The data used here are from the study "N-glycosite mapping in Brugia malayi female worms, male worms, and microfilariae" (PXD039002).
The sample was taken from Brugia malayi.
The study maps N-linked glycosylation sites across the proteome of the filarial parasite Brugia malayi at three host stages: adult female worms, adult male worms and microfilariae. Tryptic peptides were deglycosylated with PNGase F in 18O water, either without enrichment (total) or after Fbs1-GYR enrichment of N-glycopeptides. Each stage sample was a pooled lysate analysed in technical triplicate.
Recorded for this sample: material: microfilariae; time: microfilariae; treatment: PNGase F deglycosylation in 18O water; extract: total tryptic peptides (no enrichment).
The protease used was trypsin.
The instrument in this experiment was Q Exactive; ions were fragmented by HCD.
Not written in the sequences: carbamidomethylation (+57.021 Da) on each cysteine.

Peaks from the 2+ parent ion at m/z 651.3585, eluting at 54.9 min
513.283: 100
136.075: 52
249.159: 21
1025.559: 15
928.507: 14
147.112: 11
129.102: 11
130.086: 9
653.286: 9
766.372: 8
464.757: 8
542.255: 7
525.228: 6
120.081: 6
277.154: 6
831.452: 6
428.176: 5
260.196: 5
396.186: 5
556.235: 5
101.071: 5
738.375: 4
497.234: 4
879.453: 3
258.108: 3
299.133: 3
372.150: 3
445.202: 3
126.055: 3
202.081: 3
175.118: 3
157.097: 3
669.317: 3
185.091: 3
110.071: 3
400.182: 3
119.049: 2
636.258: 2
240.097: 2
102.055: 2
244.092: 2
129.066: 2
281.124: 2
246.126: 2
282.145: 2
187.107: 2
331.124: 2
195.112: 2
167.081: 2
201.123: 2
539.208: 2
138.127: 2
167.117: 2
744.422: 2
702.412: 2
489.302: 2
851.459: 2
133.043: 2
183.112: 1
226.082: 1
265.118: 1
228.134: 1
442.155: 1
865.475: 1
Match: YLPPSNEQILK
How sure: very high
Modifications: none
Formula: C60H96N14O18
Monoisotopic mass: 1300.7027 Da
Explained intensity: 82%
Cleavages seen: 6 of 10
Order taken from the database: Y1-L2, N6-I9
Annotation:
| m/z | ion |
|---|---|
| 147.112 | y1+ |
| 260.196 | y2+ |
| 744.422 | y6+ |
| 831.452 | y7+ |
| 928.507 | y8+ |
| 464.757 | y8++ |
| 1025.559 | y9+ |
| 513.283 | y9++ |
| 277.154 | b2+ |
| 129.102 | y1-H2O+ |
| 130.086 | y1-NH3+ |
| 249.159 | a2+ |
| 157.097 | int PS-CO |
| 167.081 | int PS-H2O |
| 167.117 | int PP-CO |
| 185.091 | int PS |
| 195.112 | int PP |
| 202.081 | int SN |
| 226.082 | int NE-H2O |
| 240.097 | int EQ-H2O |
| 244.092 | int NE |
| 258.108 | int EQ |
| 281.124 | int PSN-H2O |
| 282.145 | int PPS |
| 299.133 | int PSN |
| 331.124 | int SNE |
| 372.150 | int NEQ |
| 396.186 | int PPSN |
| 428.176 | int PSNE |
| 525.228 | int PPSNE |
| 556.235 | int PSNEQ |
| 653.286 | int PPSNEQ |
| 669.317 | int PSNEQI |
| 101.071 | Imm-Q |
| 102.055 | Imm-E |
| 136.075 | Imm-Y |